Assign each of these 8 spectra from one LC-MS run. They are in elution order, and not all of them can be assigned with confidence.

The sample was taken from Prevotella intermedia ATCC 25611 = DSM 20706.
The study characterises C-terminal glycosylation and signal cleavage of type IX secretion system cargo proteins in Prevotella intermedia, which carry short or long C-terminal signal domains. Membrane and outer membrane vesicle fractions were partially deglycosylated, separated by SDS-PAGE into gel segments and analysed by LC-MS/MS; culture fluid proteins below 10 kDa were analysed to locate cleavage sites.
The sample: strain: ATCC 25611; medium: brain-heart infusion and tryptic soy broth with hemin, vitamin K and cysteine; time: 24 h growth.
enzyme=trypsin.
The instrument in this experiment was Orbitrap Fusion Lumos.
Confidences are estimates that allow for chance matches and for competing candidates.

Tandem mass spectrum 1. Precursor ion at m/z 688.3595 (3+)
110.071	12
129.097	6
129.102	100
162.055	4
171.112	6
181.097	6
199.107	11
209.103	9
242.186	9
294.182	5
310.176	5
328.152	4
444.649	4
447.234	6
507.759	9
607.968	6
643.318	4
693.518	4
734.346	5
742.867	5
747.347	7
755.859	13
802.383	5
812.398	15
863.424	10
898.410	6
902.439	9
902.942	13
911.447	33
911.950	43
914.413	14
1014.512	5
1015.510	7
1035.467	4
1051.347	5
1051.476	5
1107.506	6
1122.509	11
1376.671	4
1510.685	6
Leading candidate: IKPTITSSLAHHESNH(+15.99)FK [outside chance]
Fragment ions: y1-H2O at 129.102, y16++ isotope at 911.950, y16++ at 911.447, y14++ at 812.398, y7 at 914.413, y13++ at 755.859, y16-NH3++ at 902.942, imm H at 110.071, y9 at 1122.509, b2 at 242.186, y16-H2O++ at 902.439, y13-NH3++ at 747.347, y3 at 447.234, y16+++ at 607.968, y13 at 1510.685, y2 at 294.182, y8 at 1051.476

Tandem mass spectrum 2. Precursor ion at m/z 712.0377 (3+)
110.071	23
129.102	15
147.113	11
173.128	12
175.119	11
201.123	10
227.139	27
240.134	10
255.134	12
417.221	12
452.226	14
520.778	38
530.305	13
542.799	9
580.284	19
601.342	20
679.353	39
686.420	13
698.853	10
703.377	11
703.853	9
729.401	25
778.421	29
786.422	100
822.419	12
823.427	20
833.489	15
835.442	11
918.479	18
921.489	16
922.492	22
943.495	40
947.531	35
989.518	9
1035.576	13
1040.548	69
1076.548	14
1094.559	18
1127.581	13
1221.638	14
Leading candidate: unassigned

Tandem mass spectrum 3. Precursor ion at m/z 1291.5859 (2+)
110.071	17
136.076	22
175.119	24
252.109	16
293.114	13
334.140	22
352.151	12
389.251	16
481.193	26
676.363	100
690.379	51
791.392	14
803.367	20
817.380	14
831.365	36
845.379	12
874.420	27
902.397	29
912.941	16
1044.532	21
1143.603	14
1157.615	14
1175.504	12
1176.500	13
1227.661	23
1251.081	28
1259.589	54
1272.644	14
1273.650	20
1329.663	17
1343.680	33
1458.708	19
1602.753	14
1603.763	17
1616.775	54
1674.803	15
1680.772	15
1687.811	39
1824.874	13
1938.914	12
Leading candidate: unidentified

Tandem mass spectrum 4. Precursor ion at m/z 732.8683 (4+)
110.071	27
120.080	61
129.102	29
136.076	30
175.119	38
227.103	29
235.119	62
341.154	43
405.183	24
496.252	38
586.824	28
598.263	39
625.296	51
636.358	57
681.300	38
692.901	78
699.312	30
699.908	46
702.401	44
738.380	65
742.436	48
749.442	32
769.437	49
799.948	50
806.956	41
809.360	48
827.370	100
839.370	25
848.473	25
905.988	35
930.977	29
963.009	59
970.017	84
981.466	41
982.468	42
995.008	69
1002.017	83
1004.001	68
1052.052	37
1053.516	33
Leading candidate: none found

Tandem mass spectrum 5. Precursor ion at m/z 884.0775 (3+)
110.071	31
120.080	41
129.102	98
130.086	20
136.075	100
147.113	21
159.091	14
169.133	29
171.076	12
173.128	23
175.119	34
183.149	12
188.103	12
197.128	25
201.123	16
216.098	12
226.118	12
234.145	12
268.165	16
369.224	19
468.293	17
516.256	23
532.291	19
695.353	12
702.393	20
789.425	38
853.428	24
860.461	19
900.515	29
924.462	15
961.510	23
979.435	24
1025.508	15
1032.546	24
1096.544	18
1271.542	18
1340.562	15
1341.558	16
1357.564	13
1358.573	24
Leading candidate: FRPN(+0.98)EGNYYESPVATASAYPLM(+15.99)R [favoured]; else FRPNEGN(+0.98)YYESPVATASAYPLM(+15.99)R [outside chance]; else FRPN(+0.98)EGNYYESPVATASAYP(+15.99)LMR [outside chance]
Positional isomers that this scan does not fully resolve.
Organism: Prevotella intermedia
Fragment ions (best match): imm Y at 136.075, imm F at 120.080, y7-CH4SO at 789.425, y1 at 175.119, internal PV-CO at 169.133, internal PV at 197.128, y7 at 853.428, b11 at 1358.573, b8 at 979.435, y10-CH4SO at 1032.546, b4 at 516.256, y9-CH4SO at 961.510, y6-CH4SO at 702.393, y8-CH4SO at 860.461, y4 at 532.291, y10 at 1096.544, b10 at 1271.542, y4-CH4SO at 468.293, internal PVA at 268.165, b11-H2O isotope at 1341.558, b11-H2O at 1340.562, y9 at 1025.508, y8 at 924.462, y5 at 695.353

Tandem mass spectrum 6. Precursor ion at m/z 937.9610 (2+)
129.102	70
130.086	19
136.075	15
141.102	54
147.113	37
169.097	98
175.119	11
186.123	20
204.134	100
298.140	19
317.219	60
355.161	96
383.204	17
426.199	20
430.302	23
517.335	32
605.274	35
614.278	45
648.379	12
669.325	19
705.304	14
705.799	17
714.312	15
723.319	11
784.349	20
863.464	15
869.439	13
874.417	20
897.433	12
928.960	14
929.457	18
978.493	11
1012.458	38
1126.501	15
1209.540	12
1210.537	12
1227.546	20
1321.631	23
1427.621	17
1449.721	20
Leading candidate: (+26.02)-AAEGAKDDLDNTMSLLGK [favoured]
Fragment ions: y2 at 204.134, b2 at 169.097, b4 at 355.161, y1-H2O at 129.102, y3 at 317.219, a2 at 141.102, b12++ at 614.278, b10 at 1012.458, y1 at 147.113, b12-H2O++ at 605.274, y5 at 517.335, y12 at 1321.631, y4 at 430.302, y2-H2O at 186.123, b8 at 784.349, y13 at 1449.721, b5 at 426.199, b12 at 1227.546, y1-NH3 at 130.086, b7 at 669.325, b3 at 298.140, precursor-NH3++ at 929.457, b14-H2O at 1427.621, b11 at 1126.501, y8 at 863.464, b14-H2O++ at 714.312, precursor-H2O++ at 928.960, a9 at 869.439, b12-H2O isotope at 1210.537, b12-H2O at 1209.540, b9 at 897.433, y6 at 648.379, y9 at 978.493, b14++ at 723.319

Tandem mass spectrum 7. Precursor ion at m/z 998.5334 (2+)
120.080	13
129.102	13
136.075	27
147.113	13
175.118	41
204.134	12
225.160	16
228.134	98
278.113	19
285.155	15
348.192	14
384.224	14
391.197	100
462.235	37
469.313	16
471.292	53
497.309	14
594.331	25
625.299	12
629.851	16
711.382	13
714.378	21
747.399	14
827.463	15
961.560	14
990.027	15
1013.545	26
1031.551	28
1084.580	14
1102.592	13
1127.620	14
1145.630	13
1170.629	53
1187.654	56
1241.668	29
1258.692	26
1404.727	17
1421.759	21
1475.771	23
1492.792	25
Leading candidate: INYLAYAPEIAAVM(+31.99)LRR [probable]
Cleavages seen: 8 of 16
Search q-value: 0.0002
Fragment ions: b3 at 391.197, b2 at 228.134, y10 at 1187.654, y10-NH3 at 1170.629, y1 at 175.118, internal NYLA at 462.235, y11-NH3 at 1241.668, imm Y at 136.075, y11 at 1258.692, y10++ at 594.331, y13 at 1492.792, y13-NH3 at 1475.771, y12 at 1421.759, internal NY at 278.113, y12-NH3 at 1404.727, y11++ at 629.851, precursor-NH3++ at 990.027, internal YLA at 348.192, y8 at 961.560, y12++ at 711.382

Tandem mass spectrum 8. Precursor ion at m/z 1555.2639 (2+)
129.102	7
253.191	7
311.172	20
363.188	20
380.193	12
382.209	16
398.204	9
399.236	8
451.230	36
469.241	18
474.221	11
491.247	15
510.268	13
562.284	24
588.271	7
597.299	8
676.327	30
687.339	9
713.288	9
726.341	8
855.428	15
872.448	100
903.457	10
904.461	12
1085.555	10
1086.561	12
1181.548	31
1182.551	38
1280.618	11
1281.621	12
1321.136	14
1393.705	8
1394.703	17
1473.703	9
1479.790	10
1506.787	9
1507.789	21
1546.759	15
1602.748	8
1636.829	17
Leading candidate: unidentified